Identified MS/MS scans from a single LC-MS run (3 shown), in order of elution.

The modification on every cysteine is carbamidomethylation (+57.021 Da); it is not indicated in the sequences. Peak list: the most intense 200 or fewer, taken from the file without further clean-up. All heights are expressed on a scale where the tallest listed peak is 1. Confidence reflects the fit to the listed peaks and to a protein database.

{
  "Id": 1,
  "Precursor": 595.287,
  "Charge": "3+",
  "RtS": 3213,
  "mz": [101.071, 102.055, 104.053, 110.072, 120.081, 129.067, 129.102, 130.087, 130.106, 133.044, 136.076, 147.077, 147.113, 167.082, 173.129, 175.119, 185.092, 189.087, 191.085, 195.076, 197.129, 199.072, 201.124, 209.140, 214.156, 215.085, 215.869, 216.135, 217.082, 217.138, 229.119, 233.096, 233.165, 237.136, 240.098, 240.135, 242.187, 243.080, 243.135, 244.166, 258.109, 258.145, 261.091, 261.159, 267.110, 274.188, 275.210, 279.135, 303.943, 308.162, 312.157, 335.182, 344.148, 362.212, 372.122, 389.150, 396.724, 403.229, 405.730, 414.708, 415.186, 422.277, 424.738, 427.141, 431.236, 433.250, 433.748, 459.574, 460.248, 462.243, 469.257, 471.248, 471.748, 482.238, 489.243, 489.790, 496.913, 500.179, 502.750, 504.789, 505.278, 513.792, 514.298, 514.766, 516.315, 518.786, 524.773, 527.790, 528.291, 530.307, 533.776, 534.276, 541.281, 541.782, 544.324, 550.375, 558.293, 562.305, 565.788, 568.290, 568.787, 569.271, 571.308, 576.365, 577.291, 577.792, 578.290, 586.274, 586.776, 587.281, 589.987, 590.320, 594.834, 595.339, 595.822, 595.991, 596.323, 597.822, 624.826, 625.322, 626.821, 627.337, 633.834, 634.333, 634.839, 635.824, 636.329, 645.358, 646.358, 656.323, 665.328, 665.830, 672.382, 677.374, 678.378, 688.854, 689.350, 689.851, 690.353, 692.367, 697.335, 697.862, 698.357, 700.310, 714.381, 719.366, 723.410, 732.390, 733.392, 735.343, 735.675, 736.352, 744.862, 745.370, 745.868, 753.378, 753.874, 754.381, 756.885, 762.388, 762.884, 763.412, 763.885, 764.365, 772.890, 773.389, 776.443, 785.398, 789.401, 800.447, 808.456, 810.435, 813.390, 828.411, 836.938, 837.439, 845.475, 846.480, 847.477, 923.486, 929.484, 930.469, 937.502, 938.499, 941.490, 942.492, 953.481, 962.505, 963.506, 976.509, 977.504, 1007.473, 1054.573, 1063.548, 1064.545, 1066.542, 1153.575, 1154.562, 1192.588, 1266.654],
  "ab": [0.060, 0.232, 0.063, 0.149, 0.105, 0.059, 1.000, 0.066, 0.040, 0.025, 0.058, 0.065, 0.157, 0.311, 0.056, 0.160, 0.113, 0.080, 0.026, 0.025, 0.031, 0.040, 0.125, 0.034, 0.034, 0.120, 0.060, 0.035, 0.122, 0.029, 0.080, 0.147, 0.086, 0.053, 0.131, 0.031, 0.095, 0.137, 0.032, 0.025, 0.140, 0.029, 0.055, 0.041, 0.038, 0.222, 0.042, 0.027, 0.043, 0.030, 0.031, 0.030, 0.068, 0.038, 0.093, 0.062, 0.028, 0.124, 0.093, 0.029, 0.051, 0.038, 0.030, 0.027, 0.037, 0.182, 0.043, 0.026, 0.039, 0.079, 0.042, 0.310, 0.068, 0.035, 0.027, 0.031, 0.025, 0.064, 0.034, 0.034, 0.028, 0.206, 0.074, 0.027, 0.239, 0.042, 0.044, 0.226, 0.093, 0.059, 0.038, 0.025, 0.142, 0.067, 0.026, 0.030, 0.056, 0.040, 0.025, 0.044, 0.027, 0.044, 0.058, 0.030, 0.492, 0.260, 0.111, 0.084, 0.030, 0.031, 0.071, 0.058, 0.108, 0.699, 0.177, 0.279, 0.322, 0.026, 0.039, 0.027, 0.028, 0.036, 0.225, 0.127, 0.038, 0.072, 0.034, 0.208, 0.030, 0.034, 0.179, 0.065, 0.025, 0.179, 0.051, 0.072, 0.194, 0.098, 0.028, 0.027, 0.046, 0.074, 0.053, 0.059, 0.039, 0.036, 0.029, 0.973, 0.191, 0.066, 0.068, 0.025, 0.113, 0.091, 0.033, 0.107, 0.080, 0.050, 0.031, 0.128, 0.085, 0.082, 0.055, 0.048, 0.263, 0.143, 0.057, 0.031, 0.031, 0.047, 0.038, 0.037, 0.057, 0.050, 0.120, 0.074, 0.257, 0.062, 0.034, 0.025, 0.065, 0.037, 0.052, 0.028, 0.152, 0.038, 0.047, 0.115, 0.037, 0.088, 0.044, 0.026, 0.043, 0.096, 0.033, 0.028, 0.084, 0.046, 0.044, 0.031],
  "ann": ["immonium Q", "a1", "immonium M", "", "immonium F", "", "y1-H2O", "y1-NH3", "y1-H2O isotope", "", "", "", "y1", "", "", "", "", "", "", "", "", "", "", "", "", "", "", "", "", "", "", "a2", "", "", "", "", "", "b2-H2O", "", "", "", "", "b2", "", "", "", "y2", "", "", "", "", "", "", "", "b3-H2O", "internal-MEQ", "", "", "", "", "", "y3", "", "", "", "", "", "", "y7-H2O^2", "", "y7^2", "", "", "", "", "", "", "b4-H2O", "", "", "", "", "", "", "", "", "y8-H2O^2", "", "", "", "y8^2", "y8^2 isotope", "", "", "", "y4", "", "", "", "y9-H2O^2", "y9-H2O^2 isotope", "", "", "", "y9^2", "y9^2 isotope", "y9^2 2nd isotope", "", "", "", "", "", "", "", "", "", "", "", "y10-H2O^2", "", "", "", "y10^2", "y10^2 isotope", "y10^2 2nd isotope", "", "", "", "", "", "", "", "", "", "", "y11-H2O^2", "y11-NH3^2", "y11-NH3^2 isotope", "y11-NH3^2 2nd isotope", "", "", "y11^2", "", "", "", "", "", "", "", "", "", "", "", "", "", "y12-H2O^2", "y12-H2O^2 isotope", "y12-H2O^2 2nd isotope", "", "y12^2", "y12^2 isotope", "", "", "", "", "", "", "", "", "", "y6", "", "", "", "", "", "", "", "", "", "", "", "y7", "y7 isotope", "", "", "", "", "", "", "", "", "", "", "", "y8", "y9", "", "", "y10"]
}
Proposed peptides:
#1 EMEQISEEEEKFKK [0.99]
Chemical formula: C76H122N18O29S; Theoretical neutral mass: 1782.8346 Da; Matched intensity: 28%; Protein match: Harmonin (Ush1c, Q9ES64)

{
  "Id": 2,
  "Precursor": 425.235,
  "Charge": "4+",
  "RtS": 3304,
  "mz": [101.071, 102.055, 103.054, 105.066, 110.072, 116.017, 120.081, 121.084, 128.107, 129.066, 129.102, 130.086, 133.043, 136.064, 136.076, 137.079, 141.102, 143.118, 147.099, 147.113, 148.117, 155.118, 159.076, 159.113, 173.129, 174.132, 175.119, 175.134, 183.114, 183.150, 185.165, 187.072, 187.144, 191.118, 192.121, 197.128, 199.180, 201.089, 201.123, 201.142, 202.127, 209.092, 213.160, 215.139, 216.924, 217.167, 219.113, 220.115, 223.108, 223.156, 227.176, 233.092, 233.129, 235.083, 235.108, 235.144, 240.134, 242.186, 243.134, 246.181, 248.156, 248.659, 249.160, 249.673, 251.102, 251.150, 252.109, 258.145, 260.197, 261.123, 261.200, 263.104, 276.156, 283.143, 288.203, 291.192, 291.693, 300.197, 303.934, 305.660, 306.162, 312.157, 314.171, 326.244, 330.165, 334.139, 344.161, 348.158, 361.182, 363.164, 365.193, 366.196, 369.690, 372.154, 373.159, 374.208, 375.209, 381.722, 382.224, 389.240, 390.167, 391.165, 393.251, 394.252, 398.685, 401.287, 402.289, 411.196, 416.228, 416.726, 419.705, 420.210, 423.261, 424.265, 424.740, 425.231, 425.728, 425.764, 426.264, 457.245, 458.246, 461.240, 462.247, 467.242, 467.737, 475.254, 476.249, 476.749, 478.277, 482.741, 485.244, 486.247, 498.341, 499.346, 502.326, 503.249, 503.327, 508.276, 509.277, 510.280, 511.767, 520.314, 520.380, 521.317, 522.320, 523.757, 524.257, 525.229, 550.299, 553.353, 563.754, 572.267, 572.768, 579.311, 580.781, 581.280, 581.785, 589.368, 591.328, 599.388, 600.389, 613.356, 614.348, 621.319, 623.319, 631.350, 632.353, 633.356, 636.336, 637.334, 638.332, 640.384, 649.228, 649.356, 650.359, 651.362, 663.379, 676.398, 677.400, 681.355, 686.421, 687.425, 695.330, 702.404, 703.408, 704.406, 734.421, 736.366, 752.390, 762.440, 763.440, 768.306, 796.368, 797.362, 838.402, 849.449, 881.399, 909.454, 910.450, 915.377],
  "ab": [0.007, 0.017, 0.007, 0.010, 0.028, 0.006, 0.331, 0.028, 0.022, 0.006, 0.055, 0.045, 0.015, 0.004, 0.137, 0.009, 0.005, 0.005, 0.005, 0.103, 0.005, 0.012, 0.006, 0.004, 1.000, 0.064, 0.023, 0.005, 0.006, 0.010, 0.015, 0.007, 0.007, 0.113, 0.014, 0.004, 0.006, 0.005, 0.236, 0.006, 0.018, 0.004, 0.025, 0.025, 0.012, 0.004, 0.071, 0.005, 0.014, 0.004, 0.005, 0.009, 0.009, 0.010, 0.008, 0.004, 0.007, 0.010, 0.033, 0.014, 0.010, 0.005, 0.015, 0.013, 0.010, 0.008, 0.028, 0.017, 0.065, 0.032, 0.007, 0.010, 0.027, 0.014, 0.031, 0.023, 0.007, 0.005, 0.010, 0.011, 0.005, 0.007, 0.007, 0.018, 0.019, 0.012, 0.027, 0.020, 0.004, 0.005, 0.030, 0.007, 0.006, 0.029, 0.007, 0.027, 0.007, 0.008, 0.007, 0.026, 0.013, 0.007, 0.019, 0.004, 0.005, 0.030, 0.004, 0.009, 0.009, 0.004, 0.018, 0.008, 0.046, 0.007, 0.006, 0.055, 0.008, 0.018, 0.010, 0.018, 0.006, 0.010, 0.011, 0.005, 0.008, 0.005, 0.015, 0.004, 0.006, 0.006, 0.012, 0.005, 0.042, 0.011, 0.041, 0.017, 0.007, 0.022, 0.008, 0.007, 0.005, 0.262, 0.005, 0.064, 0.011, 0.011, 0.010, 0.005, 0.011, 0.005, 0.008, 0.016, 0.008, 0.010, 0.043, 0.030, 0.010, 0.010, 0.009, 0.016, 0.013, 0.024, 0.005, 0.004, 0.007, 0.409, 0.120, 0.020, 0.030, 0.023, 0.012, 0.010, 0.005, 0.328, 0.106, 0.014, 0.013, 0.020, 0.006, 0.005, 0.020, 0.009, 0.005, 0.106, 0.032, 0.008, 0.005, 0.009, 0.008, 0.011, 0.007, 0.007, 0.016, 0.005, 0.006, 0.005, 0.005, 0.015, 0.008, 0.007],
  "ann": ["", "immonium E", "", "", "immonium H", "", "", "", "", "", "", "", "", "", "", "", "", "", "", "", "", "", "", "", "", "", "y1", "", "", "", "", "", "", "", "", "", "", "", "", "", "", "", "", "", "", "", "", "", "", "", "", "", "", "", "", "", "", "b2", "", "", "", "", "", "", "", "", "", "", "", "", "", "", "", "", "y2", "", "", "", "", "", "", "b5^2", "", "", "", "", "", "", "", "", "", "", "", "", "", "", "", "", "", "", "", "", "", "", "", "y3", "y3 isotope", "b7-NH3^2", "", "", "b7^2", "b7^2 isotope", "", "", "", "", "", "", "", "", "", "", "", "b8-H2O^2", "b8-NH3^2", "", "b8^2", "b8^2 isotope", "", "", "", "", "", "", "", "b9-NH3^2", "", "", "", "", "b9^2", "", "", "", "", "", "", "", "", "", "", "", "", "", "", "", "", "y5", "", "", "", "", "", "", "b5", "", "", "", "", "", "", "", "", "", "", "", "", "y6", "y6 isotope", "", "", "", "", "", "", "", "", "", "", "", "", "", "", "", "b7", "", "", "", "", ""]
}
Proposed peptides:
#1 LKHEDTNLASSTLLR [0.85]
Chemical formula: C72H124N22O25; Theoretical neutral mass: 1696.9108 Da; Matched intensity: 5%
Probably co-isolated: LNHLCGADFVK (3+), giving y1 (147.113); y2 (246.181); b3 (365.193); y3 (393.251); b4 (478.277); y4 (508.276); y5 (579.311); y6 (636.336); b6 (695.330); y7 (796.368); b8 (881.399); y8 (909.454)

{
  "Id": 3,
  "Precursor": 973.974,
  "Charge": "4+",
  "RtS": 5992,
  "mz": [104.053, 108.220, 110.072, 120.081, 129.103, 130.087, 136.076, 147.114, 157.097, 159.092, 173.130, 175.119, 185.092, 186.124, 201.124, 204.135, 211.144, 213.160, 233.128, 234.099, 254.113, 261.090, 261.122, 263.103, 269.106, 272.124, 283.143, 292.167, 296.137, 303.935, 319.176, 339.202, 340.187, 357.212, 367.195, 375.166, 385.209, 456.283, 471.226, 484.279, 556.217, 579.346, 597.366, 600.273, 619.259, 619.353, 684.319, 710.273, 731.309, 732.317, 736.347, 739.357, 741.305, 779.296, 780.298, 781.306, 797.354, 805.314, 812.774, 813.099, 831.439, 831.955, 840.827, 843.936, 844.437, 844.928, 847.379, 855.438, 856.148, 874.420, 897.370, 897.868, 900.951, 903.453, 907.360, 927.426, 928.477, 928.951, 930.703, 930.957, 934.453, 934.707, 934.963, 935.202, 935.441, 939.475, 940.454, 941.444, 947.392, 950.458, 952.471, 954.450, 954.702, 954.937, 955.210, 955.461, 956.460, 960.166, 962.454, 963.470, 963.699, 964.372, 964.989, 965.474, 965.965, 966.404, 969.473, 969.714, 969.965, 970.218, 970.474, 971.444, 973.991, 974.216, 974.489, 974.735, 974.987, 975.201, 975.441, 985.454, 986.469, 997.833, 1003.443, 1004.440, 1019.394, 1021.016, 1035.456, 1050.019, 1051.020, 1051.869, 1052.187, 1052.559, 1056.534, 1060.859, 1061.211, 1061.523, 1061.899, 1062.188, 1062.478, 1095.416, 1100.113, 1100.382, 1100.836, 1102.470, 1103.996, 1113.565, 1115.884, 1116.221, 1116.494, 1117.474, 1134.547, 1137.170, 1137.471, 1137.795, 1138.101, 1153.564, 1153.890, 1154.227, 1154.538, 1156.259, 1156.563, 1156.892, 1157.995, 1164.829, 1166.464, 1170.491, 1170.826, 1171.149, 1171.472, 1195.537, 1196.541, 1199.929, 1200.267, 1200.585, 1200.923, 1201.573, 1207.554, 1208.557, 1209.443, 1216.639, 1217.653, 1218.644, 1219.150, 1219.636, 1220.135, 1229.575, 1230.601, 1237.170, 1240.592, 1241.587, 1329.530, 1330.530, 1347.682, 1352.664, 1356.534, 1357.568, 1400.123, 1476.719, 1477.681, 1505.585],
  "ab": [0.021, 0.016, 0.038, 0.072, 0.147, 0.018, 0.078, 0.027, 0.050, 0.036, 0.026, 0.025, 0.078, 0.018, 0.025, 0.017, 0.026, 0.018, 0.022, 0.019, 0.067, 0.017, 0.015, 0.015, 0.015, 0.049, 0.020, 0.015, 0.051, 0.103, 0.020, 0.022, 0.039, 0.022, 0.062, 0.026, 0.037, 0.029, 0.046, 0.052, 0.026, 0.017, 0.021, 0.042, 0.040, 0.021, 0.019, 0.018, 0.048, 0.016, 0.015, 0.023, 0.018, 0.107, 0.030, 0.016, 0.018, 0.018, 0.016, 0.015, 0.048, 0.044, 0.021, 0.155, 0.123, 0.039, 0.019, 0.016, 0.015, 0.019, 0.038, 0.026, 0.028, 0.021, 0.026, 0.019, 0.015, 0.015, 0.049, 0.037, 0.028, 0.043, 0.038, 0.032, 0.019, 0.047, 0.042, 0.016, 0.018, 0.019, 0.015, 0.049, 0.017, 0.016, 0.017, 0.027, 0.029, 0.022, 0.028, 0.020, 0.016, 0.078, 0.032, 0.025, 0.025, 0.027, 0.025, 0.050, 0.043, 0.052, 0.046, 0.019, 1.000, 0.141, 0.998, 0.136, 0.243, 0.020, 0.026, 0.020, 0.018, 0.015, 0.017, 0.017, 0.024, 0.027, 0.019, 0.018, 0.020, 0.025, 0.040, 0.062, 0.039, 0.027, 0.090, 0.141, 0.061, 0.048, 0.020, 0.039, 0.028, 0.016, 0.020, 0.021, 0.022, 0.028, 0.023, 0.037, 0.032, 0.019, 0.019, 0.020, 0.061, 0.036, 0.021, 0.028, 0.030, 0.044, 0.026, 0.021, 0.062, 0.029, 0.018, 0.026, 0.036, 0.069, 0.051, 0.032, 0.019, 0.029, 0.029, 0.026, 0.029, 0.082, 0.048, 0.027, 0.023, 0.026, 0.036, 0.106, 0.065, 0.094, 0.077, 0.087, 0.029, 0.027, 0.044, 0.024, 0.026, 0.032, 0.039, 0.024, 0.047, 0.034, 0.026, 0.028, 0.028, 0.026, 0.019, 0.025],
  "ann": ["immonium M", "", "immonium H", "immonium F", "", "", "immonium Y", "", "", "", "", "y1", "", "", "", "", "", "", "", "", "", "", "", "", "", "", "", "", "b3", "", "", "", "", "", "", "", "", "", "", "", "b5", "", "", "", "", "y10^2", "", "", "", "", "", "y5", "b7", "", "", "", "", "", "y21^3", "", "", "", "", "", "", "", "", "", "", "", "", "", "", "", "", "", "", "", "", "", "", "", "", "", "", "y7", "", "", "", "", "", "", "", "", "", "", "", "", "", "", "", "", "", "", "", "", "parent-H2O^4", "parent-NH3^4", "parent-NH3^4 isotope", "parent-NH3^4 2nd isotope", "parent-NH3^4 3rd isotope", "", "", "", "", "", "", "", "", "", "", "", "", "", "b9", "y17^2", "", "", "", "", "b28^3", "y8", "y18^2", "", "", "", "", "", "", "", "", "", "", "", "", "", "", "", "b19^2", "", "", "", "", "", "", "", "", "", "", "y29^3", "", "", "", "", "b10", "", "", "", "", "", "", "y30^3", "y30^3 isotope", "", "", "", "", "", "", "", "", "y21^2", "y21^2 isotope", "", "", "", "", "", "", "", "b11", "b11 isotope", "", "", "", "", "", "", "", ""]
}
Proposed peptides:
#1 GTHMENAYDFYKPNLASEYPLVDGKLSIQCYLR [0.90]
Chemical formula: C175H262N44O53S2; Theoretical neutral mass: 3891.8600 Da; Matched intensity: 13%; Protein match: Hydroxymethylglutaryl-CoA synthase, mitochondrial (Hmgcs2, P54869)

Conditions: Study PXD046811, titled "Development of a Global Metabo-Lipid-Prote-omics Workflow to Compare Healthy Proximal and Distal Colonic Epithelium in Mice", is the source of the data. Sample organism: Mus musculus. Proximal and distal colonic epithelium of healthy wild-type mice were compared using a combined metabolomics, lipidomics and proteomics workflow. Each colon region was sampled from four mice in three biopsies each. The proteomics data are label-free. The sample: genotype: wild type; health: healthy. Proteins were subjected to digestion with trypsin. Run on Q Exactive HF-X, fragmented with HCD.